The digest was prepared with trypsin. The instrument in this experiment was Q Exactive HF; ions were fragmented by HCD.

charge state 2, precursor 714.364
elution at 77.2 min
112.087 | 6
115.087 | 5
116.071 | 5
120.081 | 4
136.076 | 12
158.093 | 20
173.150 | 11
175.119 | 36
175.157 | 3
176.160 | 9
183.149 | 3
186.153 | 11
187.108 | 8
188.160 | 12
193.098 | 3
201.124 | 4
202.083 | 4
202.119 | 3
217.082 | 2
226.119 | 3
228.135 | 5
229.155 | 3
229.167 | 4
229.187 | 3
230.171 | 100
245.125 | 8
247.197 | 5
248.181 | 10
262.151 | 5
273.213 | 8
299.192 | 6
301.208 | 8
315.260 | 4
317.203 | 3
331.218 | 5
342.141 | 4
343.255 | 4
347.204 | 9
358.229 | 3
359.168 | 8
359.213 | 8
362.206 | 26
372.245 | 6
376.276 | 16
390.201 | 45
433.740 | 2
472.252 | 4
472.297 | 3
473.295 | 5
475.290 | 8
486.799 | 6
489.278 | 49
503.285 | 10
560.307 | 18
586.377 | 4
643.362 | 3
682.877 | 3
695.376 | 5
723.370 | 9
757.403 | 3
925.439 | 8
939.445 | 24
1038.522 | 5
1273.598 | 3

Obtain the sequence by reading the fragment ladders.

With a charge of 2+, the precursor at m/z 714.364 amounts to 1426.713 Da as a neutral molecule.

y series, reading in from the C-terminus, initial value water plus a proton (19.018):
y1 175.119: +156.101 = R
y2 262.151: +87.032 = S
y4 489.278: +227.127 = maybe A + R, or L/I + N, or Q + V; order not shown
y? 925.439: +436.161 = an unresolved gap
y? 1038.522: +113.083 = L/I
MH+ exceeds the last y ion by 389.20, corresponding to C(+57.02) with the terminal +229.16

From the N-terminus, the b series, with one proton (1.007) as its origin:
b1 390.201: +389.194 = C(+57.02) with the terminal +229.16
b2 503.285: +113.084 = L/I
b3 560.307: +57.022 = G
b4 723.370: +163.063 = Y
b6 939.445: +216.075 = maybe D + T, or E + S; order not shown

Together the steps give (tmt)-C(cam)LGY{216.075}{227.127}SR, with each open stretch written as its mass. L is written for L/I.

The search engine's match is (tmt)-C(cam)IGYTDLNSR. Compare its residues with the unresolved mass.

Gap 216.075 -> TD (216.075)
Gap 227.127 -> LN (227.127)
Its calculated mass is 1426.708 Da, and the precursor gives 1426.713.

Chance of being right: 99%
Peak identities: 175.119 -> y1, 262.151 -> y2, 489.278 -> y4, 925.439 -> y8, 1038.522 -> y9, 390.201 -> b1, 503.285 -> b2, 560.307 -> b3, 723.370 -> b4, 939.445 -> b6, 158.093 -> y1-NH3, 245.125 -> y2-NH3, 359.168 -> y3-NH3, 472.252 -> y4-NH3, 362.206 -> a1, 475.290 -> a2, 695.376 -> a4, 202.083 -> internal NS, 217.082 -> internal TD, 228.135 -> internal LN, 112.087 -> immonium R-NH3, 136.076 -> immonium Y, 230.171 -> intact tag